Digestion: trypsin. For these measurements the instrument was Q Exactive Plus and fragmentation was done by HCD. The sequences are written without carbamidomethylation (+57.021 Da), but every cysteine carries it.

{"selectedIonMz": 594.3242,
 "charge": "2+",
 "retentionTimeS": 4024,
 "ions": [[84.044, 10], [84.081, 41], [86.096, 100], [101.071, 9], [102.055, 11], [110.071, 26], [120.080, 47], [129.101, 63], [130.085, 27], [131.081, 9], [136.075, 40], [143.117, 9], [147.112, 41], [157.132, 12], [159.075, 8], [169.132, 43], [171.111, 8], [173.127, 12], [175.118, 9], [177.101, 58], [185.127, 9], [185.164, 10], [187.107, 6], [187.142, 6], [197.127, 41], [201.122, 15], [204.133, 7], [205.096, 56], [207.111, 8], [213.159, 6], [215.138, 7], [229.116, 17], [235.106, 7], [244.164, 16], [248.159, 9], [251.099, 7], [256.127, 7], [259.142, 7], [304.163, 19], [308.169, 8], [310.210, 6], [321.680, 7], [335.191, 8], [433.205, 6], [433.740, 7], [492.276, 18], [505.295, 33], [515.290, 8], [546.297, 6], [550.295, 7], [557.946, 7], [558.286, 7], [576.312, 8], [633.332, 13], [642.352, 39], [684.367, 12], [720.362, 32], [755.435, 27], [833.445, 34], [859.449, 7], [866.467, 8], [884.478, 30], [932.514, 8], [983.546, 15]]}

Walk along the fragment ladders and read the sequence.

Since the precursor at m/z 594.3242 has charge 2+, its neutral mass is 1186.634 Da.

y series from the C-terminal end, starting value H2O + H+ (19.018):
y1 147.112: +128.094 = K
y2 248.159: +101.047 = T
y3 335.191: +87.032 = S
y5 505.295: +170.104 = a gap that could be A + V, or G + L/I
y6 642.352: +137.057 = H
y7 755.435: +113.083 = L/I
y8 884.478: +129.043 = E
y9 983.546: +99.068 = V
MH+ - last y ion: 204.10 = a gap that could be F + G

b series (read from the N-terminus; start 1.007, a proton):
b2 205.096: +204.089 = a gap that could be F + G
b3 304.163: +99.067 = V
b4 433.205: +129.042 = E

Together the steps give [gap 204.089]VELH[gap 170.104]STK, with each open stretch written as its mass. I and L are not distinguished.

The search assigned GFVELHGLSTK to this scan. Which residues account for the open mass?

GF weighs 204.090, for the gap of 204.089.
GL weighs 170.106, for the gap of 170.104.
Peptide mass: 1186.635 Da (calculated).

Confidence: firm
Matched peaks: 86.096: L/I immonium | 129.101: y1-H2O | 177.101: a2 | 205.096: b2 | 120.080: F immonium | 147.112: y1 | 84.081: K-NH3 immonium | 642.352: y6 | 505.295: y5 | 884.478: y8 | 755.435: y7 | 130.085: y1-NH3 | 110.071: H immonium | 304.163: b3 | 492.276: y9++ | 229.116: VE internal | 983.546: y9 | 201.122: LS internal | 173.127: LS-CO internal | 102.055: E immonium | 84.044: E-H2O immonium | 248.159: y2 | 143.117: GL-CO internal | 308.169: LHG internal | 335.191: y3 | 866.467: y8-H2O | 171.111: GL internal | 321.680: y6++ | 433.740: y8-H2O++ | 433.205: b4